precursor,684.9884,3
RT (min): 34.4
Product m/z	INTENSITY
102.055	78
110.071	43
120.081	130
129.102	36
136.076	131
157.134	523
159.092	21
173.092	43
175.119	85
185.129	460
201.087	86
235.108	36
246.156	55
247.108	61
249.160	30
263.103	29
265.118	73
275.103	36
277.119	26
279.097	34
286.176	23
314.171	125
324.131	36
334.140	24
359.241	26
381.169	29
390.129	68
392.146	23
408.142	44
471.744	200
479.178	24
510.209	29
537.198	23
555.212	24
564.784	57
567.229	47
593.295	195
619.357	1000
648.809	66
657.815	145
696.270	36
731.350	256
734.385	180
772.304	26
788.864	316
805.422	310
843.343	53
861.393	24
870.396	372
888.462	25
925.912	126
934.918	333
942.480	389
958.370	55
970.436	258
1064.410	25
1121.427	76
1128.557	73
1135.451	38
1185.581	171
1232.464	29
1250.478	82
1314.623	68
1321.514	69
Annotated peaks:
- immonium E, 102.055
- immonium H, 110.071
- immonium F, 120.081
- immonium Y, 136.076
- a(2), 157.134
- immonium W, 159.092
- int(AE-CO), 173.092
- y(1), 175.119
- b(2), 185.129
- int(AE), 201.087
- int(DF-CO), 235.108
- y(2), 246.156
- int(DF), 263.103
- int(FE), 277.119
- int(YD), 279.097
- a(3), 286.176
- b(3), 314.171
- int(HAD), 324.131
- int(FEG), 334.140
- y(3), 359.241
- int(GWH), 381.169
- int(EYD-H2O), 390.129
- int(DFE), 392.146
- int(EYD), 408.142
- y(8)++, 471.744
- int(AEYD), 479.178
- int(EGWH), 510.209
- int(EYDF), 555.212
- y(9)++, 564.784
- y(10)++, 593.295
- y(5), 619.357
- y(11)-H2O++, 648.809
- y(11)++, 657.815
- y(12)++, 731.350
- y(6), 734.385
- y(13)++, 788.864
- y(7), 805.422
- y(14)-H2O++, 861.393
- y(14)++, 870.396
- y(15)-H2O++, 925.912
- y(15)++, 934.918
- y(8), 942.480
- y(16)++, 970.436
- y(9), 1128.557
- y(10), 1185.581
- y(11), 1314.623
Likeliest peptide: LAEYDFEGWHADPYIAR
Estimated probability: 99%
Alternative assignments: none found
Mods: none; Molecular formula: C96H129N23O28; Calculated mass: 2051.9377 Da; Intensity explained: 89%; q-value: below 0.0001; Precursor neutral mass: 2051.943 Da

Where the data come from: Organisms in this study: Cellulophaga lytica and Pseudosulfitobacter pseudonitzschiae. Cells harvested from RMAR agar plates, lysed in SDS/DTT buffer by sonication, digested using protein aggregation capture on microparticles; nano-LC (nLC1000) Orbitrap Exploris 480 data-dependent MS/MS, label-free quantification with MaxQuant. The sample: material: cells from agar colonies; medium: RMAR agar (1.2% agar). The proteins were cleaved with trypsin. The instrument was Orbitrap Exploris 480, and the fragmentation method was HCD.